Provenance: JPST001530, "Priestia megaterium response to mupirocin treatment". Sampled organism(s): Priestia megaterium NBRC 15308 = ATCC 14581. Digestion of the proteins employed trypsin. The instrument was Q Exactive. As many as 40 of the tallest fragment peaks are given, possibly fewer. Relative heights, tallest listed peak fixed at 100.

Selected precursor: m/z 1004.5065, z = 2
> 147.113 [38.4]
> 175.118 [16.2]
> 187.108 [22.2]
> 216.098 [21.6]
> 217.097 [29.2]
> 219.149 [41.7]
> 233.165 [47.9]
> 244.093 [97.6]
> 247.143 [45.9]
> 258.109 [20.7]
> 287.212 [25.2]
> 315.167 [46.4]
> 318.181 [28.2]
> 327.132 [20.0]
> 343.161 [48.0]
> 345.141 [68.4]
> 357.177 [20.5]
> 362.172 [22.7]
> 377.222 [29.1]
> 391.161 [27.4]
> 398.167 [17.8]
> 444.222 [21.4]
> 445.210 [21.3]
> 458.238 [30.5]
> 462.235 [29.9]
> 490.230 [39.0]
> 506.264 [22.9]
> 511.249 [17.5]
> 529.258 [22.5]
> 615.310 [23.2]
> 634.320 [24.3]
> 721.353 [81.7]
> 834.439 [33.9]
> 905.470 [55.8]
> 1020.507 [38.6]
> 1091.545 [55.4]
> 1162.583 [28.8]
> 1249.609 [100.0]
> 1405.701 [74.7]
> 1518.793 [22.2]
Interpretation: GADVFIGVSAADALSQEMVK
Assignment confidence: 99%
Molecular formula: C87H142N22O30S
Precursor error: +0.1 ppm
Intensity explained: 78%
Cleavages seen: 15 of 19
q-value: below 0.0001
Protein match: Malic enzyme, NAD binding domain protein (BG04_24, A0A0B6ADQ4)
Residues whose order the peaks leave open: G1-D3, G7-V8, M18-V19
Interpreted peaks: y1 +K (147.113) | y3 +MV (377.222) | y4 +E (506.264) | y5 +Q (634.320) | y6 +S (721.353) | y7 +L (834.439) | y8 +A (905.470) | y9 +D (1020.507) | y10 +A (1091.545) | y11 +A (1162.583) | y12 +S (1249.609) | y14 +GV (1405.701) | y15 +I (1518.793) | b3 +GAD (244.093) | b4 +V (343.161) | b5 +F (490.230) | a3 (216.098) | a4 (315.167) | a5 (462.235) | internal VS (187.108) | internal VF-CO (219.149) | internal VF (247.143) | internal QE (258.109) | internal FIG (318.181) | internal SQE-H2O (327.132) | internal SQE (345.141) | internal DVF (362.172)